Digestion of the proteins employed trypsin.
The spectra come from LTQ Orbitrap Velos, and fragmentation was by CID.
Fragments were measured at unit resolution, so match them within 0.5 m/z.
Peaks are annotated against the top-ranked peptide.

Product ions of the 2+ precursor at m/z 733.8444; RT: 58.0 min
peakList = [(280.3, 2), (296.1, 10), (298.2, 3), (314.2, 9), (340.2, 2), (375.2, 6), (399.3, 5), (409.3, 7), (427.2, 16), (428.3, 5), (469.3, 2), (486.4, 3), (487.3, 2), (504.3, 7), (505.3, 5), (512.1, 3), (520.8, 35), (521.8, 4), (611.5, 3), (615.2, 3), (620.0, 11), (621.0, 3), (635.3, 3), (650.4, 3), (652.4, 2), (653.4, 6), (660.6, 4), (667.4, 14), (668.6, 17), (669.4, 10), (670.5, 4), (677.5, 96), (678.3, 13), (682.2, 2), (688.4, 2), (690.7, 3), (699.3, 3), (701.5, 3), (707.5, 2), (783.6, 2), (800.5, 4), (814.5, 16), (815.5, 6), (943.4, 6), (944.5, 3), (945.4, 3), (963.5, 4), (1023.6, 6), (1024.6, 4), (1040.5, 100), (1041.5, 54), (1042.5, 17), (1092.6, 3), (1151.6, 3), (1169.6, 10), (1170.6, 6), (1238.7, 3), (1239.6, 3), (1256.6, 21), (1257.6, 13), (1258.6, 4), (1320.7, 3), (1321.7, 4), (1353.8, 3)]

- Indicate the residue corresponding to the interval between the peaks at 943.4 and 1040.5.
  The interval measures 97.1 and matches proline (P), residue mass 97.1.

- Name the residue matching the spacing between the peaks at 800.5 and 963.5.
  The distance between the peaks is 163.0, which fits the residue mass of tyrosine (Y), 163.1.

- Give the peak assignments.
  375.2 (y3), 504.3 (y4), 667.4 (y5), 814.5 (y6), 943.4 (y7), 1040.5 (y8), 520.8 (y8++), 1169.6 (y9), 1256.6 (y10), 1353.8 (y11), 677.5 (y11++), 298.2 (b3), 427.2 (b4), 653.4 (b6), 800.5 (b7), 963.5 (b8), 1092.6 (b9), 1320.7 (b11), 486.4 (y4-H2O), 650.4 (y5-NH3), 1151.6 (y9-H2O), 1238.7 (y10-H2O), 1239.6 (y10-NH3), 620.0 (y10-H2O++), 668.6 (y11-H2O++), 280.3 (b3-H2O), 409.3 (b4-H2O), 635.3 (b6-H2O), 945.4 (b8-H2O), 399.3 (a4), 428.3 (b4 M+1), 815.5 (y6 M+1), 944.5 (y7 M+1), 1041.5 (y8 M+1), 1170.6 (y9 M+1), 1257.6 (y10 M+1)

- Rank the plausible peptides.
  LPSEPEFYENNK
Estimated probability: 0.99

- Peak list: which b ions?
  b3, b4, b6, b7, b8, b9 and b11.

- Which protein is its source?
  Nucleoside phosphorylase domain-containing protein (mhp473, Q600I2, Mesomycoplasma hyopneumoniae), residues 119 to 130.